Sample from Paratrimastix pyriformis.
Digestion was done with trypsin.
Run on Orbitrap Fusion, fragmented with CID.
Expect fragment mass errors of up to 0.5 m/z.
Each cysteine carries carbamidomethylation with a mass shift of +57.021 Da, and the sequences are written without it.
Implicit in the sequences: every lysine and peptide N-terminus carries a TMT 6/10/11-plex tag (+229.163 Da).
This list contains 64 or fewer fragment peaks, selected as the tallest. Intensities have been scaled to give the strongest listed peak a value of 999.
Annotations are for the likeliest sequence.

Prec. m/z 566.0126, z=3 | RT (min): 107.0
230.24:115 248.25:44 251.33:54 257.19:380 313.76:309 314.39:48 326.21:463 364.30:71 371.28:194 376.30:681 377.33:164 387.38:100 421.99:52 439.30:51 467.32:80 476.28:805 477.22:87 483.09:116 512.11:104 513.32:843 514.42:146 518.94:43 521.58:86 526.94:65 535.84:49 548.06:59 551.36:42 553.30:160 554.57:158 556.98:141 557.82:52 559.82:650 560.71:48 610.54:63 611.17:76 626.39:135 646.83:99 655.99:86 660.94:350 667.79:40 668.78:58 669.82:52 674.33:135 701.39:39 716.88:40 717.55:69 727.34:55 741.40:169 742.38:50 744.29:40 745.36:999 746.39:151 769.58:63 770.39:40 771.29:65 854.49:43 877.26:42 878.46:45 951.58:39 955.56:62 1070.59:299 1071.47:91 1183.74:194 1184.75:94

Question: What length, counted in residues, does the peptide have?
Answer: Residue count: 11.

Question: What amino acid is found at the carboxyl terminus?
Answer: Lysine [K].

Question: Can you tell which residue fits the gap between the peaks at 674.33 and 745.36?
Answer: Gap of 71.03 observed, consistent with residue mass 71.04 for alanine (A).

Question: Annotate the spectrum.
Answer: 745.36 b5, 513.32 y2, 476.28 b2 or y6++, 376.30 y1, 257.19 y2++, 313.76 y3++, 1070.59 b8, 371.28 y4++, 1183.74 b9, 741.40 y4, 377.33 y1 13C, 553.30 y8-H2O++, 746.39 b5 13C, 514.42 y2 13C, 674.33 b4, 626.39 y3, 512.11 y7++, 1184.75 b9 13C, 1071.47 b8 13C, 467.32 y6-H2O++, 364.30 b5-H2O++, 526.94 b8-H2O++, 955.56 b7, 742.38 y4 13C, 535.84 b8++, 854.49 y5, 951.58 y6

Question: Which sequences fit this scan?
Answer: FVPTAPLDLHK (0.99)